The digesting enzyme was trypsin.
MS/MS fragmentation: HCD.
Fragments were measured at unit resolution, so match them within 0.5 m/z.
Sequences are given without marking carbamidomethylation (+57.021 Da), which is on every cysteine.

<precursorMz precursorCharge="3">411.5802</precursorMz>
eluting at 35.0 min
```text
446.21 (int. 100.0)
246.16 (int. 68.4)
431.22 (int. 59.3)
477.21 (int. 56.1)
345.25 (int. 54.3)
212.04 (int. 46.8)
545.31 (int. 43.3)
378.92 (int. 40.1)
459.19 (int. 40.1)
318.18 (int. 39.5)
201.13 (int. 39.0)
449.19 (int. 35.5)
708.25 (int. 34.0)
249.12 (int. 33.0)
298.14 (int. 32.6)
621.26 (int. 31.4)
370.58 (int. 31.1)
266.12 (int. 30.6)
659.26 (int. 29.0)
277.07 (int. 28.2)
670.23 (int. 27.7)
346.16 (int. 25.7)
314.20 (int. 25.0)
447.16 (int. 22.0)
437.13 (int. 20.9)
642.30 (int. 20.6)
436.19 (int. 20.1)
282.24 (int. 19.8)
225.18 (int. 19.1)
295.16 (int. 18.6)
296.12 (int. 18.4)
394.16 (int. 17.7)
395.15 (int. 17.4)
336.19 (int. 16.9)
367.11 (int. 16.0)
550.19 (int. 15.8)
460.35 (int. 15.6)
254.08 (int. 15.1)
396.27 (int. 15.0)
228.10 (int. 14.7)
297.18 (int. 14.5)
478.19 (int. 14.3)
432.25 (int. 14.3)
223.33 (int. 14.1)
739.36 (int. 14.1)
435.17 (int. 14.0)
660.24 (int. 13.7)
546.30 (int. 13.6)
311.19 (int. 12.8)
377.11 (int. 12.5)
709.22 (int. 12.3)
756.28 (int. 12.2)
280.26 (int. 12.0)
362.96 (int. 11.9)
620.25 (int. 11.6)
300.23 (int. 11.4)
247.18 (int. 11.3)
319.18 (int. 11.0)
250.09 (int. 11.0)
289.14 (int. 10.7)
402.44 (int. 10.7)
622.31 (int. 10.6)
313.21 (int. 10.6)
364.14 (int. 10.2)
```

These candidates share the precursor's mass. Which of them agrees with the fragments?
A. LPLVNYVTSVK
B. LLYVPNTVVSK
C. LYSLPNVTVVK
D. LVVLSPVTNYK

LYSLPNVTVVK, choice C.

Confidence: 99%
Ion assignments: 228.10: y(2)-H2O; 246.16: y(2); 249.12: a(2); 277.07: b(2); 336.19: a(3); 345.25: y(3); 378.92: y(7)(2+); 394.16: b(7)(2+); 435.17: y(8)(2+); 446.21: y(4); 447.16: y(4) isotope; 459.19: b(4)-H2O; 460.35: b(4)-H2O isotope; 477.21: b(4); 478.19: b(4) isotope; 545.31: y(5); 546.30: y(5) isotope